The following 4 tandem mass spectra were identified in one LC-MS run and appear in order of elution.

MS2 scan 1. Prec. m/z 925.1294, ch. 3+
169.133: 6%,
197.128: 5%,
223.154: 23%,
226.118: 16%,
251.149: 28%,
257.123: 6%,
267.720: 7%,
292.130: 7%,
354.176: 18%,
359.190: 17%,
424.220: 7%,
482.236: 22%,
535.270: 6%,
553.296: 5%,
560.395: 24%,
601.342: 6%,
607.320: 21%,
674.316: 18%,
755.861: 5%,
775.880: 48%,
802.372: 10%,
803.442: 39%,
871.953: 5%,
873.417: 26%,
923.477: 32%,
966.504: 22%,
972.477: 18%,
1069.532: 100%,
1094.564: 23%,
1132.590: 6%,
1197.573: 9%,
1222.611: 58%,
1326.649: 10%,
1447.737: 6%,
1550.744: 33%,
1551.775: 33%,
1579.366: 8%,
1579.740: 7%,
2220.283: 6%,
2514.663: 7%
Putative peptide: HIPTSAPVYQQPQQQPVAQSYGGYK at M+1 (90%)
Monoisotopic mass: 2771.3667 Da
Protein: LIM and SH3 domain protein 1 (LASP1, Q14847)
Measured neutral mass: 2772.366 Da (M+1 peak)
Ions assigned:
ion	m/z
y4	424.220
y6	674.316
y7	802.372
y8	873.417
y9	972.477
y10	1069.532
y10²⁺	535.270
y14	1550.744
y14²⁺	775.880
b2	251.149
b6	607.320
b8	803.442
b9	966.504
b10	1094.564
b11	1222.611
b13	1447.737
a2	223.154
PV-CO internal	169.133
PV internal	197.128
QP internal	226.118
QQ internal	257.123
YQ internal	292.130
QQP internal	354.176
QQPQ internal	482.236
PTSAPV internal	553.296

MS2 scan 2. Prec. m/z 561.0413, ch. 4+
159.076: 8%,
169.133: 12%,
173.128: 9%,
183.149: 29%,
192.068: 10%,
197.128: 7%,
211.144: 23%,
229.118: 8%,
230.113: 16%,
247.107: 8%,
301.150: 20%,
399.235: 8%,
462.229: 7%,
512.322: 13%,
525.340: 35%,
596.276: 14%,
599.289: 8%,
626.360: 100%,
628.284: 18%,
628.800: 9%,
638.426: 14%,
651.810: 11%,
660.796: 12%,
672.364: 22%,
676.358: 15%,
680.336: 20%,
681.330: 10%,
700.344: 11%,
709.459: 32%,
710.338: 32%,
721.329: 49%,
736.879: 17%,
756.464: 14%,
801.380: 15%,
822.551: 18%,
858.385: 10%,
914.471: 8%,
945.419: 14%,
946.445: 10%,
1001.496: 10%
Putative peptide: RELLNPVVEFVSHPSTTC(cam)R (99%)
Monoisotopic mass: 2240.1372 Da
Protein: DNA-dependent protein kinase catalytic subunit (PRKDC, P78527)
Measured neutral mass: 2240.136 Da
Ions assigned:
ion	m/z
y6	721.329
y7	858.385
y8	945.419
y10²⁺	596.276
y11²⁺	660.796
y12²⁺	710.338
b3	399.235
b4	512.322
b5	626.360

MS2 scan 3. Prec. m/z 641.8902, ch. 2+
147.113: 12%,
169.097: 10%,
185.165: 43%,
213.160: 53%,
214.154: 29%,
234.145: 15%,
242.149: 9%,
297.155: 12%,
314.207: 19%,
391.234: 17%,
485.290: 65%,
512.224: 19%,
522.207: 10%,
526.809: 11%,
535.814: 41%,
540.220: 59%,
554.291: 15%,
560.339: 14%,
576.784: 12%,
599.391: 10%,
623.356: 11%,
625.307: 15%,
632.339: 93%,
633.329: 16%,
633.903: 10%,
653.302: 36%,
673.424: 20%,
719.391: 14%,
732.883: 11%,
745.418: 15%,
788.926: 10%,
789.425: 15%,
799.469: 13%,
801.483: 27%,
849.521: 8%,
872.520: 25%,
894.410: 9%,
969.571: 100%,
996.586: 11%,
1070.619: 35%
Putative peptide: VLTPAQLNVLSK (99%)
Monoisotopic mass: 1281.7656 Da
Protein: Myeloperoxidase (MPO, P05164)
Measured neutral mass: 1281.766 Da
Ions assigned:
ion	m/z
y1	147.113
y2	234.145
y5	560.339
y6	673.424
y7	801.483
y8	872.520
y9	969.571
y9²⁺	485.290
y10	1070.619
y10²⁺	535.814
b2	213.160
b3	314.207
y10-H2O²⁺	526.809
a2	185.165
PA internal	169.097
QL-CO internal	214.154
QL internal	242.149
PAQ internal	297.155

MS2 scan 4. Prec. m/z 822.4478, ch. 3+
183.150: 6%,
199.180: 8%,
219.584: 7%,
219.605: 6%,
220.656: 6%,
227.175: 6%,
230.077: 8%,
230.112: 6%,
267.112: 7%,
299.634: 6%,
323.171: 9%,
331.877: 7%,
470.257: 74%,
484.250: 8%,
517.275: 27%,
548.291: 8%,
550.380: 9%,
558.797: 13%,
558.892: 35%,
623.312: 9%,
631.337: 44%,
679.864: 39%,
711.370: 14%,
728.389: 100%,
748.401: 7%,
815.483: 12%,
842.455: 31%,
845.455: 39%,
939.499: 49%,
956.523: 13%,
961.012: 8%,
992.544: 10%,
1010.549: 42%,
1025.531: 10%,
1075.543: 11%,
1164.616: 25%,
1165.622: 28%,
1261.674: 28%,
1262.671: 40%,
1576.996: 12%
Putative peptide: EGTLTQVPLAPPPPGAPPSPAPARF (90%)
Monoisotopic mass: 2464.3114 Da
Protein: Protein PRRC2A (PRRC2A, P48634)
Measured neutral mass: 2464.322 Da
Ions assigned:
ion	m/z
y8	842.455
y9²⁺	470.257
y12	1164.616
y13	1261.674
y13²⁺	631.337
y14²⁺	679.864
y15²⁺	728.389
b10	1010.549
b7-H2O	711.370
b10-H2O	992.544
TQ internal	230.112
PPGA internal	323.171
PPPPGA internal	517.275
y12+i	1165.622
y13+i	1262.671

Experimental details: The origin of the sample is Homo sapiens. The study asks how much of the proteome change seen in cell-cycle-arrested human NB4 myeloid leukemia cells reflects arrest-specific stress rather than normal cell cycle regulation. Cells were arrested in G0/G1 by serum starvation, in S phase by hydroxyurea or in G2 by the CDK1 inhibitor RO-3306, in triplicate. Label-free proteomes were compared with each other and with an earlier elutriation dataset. The peptide ions were fragmented by HCD.